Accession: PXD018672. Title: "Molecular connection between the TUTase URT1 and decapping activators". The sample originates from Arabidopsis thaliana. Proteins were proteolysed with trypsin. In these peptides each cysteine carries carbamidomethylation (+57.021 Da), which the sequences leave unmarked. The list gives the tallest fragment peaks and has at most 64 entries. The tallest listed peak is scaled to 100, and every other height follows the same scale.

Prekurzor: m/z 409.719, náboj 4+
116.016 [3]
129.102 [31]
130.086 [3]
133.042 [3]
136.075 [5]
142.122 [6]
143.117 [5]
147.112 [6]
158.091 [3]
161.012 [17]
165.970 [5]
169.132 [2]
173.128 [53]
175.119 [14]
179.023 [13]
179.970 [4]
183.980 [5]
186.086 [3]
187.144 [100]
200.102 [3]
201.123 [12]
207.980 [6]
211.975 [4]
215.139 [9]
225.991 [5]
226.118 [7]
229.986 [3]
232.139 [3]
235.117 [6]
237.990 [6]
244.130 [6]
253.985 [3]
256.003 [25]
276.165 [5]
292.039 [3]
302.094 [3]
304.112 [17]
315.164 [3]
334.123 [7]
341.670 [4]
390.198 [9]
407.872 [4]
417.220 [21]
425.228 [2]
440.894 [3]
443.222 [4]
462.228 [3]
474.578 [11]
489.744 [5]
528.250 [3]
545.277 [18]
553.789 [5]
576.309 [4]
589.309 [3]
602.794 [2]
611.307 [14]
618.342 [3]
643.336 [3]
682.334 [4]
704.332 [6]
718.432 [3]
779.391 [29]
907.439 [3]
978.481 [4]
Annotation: 175.119 y1 +R; 232.139 y2 +G; 417.220 y5 +GGA; 545.277 y6 +Q; 682.334 y7 +H; 341.670 y7++; 779.391 y8 +P; 390.198 y8++; 907.439 y9 +Q; 978.481 y10 +A; 489.744 y10++; 553.789 y11++ +K; 611.307 y12++ +D; 407.872 y12+++; 440.894 y13+++ +V; 474.578 y14+++ +T; 215.139 b2 +TI; 158.091 y1-NH3; 528.250 y6-NH3; 602.794 y12-NH3++; 187.144 a2; 173.128 int. TV-CO; 186.086 int. QG; 200.102 int. AQ; 201.123 int. TV; 226.118 int. QP; 235.117 int. PH; 244.130 int. DK; 315.164 int. DKA; 443.222 int. DKAQ
Best candidate: TITVDKAQPHQGGAGR
Conf.: 0.99
Formula: C68H114N24O23
Theoretical neutral mass: 1634.8489 Da
Matched intensity: 62%
Backbone bonds with an ion: 12 of 15